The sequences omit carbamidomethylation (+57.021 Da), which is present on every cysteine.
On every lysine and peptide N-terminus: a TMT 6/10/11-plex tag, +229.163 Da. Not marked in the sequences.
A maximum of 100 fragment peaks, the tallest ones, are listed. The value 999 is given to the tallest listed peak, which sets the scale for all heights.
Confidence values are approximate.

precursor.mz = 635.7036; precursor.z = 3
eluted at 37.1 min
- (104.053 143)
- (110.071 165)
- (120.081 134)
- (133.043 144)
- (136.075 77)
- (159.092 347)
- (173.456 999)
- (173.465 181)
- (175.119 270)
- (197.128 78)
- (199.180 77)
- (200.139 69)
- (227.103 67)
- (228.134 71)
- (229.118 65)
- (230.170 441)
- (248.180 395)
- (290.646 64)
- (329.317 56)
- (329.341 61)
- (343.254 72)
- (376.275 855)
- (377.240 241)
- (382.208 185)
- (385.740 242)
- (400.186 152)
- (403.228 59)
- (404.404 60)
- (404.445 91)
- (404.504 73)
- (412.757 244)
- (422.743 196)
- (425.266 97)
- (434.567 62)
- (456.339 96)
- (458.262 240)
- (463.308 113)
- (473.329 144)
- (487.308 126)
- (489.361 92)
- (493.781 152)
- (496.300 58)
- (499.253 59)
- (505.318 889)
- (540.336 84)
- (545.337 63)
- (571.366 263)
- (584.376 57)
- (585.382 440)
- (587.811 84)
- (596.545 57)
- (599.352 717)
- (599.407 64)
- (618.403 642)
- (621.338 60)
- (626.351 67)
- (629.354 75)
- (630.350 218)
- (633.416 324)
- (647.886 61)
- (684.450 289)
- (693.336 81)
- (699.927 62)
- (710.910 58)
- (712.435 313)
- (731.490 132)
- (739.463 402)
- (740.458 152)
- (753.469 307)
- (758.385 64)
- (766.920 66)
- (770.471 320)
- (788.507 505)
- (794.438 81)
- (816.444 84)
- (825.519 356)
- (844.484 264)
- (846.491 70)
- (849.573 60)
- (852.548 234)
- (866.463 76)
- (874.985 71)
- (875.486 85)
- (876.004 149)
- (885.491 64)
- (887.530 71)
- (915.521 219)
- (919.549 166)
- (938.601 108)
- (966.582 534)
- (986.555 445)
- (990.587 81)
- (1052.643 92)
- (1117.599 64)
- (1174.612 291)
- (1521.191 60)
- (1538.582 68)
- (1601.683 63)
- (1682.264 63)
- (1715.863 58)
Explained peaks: 376.275 is y1 +K | 505.318 is y2 +E | 618.403 is y3 +L | 731.490 is y4 +L | 788.507 is y5 +G | 919.549 is y6 +M | 990.587 is y7 +A | 343.254 is b1 +L | 456.339 is b2 +L | 571.366 is b3 +D | 684.450 is b4 +I | 844.484 is b5 +C | 915.521 is b6 +A | 986.555 is b7 +A | 1117.599 is b8 +M | 1174.612 is b9 +G | 487.308 is y2-H2O | 104.053 is imm. M | 133.043 is imm. C(cam) | 230.170 is tag ion
Top candidate: LLDICAAMGLLEK
Confidence: almost certain, 99%
Not ruled out: none close
Monoisotopic mass: 1904.0881 Da; Error: +0.5 ppm; Intensity explained: 33%; Cleavages seen: 12 of 12; Source protein: Probable bifunctional dTTP/UTP pyrophosphatase/methyltransferase protein (ASMTL, O95671); Organism: Homo sapiens; Neutral mass: 1904.089 Da

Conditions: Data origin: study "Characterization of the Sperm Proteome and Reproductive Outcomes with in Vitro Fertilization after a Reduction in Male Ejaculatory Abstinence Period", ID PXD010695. Sample species: Homo sapiens. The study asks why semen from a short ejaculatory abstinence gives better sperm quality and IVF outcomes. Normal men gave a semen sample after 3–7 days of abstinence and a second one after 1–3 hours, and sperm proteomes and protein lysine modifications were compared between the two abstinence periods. Sample details: material: sperm from semen; clinical group: normal. Digested with trypsin. Which instrument and fragmentation? Orbitrap Fusion and HCD.